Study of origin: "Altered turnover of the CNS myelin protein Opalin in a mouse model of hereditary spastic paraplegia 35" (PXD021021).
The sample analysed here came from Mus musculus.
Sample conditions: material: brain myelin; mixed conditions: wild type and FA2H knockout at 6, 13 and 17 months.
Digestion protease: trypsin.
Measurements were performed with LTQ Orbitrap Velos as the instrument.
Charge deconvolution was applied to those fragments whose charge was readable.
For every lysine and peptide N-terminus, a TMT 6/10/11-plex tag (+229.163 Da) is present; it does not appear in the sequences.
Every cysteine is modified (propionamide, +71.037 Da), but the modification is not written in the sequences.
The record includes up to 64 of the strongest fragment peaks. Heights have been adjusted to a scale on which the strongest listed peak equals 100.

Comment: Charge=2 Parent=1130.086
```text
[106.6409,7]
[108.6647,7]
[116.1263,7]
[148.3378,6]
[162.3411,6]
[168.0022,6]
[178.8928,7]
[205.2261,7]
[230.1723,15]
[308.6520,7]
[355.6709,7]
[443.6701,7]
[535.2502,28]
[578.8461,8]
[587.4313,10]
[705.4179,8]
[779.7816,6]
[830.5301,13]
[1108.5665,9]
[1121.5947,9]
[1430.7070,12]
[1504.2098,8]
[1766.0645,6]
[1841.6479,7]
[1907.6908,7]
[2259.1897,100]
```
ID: KGADIMYTGTLDCWR
ID confidence: low
Precursor neutral mass: 2258.157 Da
Assignments: 230.17 (whole tag); 535.25 (y3); 587.43 (b1); 830.53 (b4); 1121.59 (precursor-NH3 2+)